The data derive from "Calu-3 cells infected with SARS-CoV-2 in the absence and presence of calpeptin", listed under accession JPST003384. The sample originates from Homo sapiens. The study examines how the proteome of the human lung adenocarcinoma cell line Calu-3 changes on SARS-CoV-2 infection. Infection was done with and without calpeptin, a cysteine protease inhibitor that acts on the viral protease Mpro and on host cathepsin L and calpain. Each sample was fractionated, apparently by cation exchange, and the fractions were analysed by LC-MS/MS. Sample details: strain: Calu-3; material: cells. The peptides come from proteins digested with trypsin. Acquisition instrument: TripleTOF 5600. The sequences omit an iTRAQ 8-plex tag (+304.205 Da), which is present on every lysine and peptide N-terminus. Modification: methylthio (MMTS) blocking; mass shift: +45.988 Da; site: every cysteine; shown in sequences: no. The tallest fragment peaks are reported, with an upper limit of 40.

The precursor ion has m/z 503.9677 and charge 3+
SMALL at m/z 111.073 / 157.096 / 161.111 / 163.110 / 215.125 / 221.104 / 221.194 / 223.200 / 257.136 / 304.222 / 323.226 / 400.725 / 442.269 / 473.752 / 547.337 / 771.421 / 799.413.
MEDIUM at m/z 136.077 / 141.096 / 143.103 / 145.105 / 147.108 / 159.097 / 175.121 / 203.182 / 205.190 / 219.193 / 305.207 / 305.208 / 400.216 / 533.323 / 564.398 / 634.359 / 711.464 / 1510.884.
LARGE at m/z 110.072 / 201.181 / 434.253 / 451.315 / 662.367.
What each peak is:
ion	m/z
y1	451.32
y2	564.40
y3	711.46
b1	434.25
b2	533.32
b3	662.37
b4	799.41
b4++	400.22
b5++	473.75
a3	634.36
a4	771.42
immonium H	110.07
Leading candidate: EVEHFLK (confidence 0.99)
Modified residues: only the fixed ones; Chemical formula: C56[13C]14H112N16[15N]2O18; Intensity explained: 53%; Backbone bonds with an ion: 6 of 6; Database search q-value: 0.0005